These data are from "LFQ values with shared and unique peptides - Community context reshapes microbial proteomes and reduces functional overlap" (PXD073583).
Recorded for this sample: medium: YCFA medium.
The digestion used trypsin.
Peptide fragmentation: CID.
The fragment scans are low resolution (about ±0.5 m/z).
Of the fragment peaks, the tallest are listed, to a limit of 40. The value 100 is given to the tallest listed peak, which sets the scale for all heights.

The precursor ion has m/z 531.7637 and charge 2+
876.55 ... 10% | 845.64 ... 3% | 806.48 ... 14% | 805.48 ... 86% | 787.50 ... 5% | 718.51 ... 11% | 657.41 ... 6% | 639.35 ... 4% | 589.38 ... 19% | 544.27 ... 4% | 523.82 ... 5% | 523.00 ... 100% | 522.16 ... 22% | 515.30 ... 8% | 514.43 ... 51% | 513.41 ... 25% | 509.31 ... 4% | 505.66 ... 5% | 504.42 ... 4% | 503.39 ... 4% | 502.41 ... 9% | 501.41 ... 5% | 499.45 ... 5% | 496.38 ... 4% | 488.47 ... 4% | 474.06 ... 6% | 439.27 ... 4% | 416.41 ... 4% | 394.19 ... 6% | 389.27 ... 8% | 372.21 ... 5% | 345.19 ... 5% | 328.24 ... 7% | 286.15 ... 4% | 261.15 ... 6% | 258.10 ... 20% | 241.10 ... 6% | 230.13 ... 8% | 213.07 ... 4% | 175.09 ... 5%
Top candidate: WASESIQNK
Conf.: almost certain, 99%
Close rivals: none found
Modified residues: none | Share of listed intensity explained: 61% | Cleavages seen: 7 of 8 | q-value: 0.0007 | Protein match: AAA domain-containing protein (SAMN02745229_03347, A0A1M6CH14) | Neutral mass: 1061.513 Da | Order taken from the database: N8-K9
Assignments:
| m/z | ion |
|---|---|
| 230.13 | a2+ |
| 258.10 | b2+ |
| 261.15 | y2+ |
| 345.19 | b3+ |
| 372.21 | y3-NH3+ |
| 389.27 | y3+ |
| 474.06 | b4+ |
| 502.41 | y4+ |
| 523.00 | precursor-H2O++ |
| 589.38 | y5+ |
| 718.51 | y6+ |
| 787.50 | y7-H2O+ |
| 805.48 | y7+ |
| 806.48 | y7+ isotope |
| 876.55 | y8+ |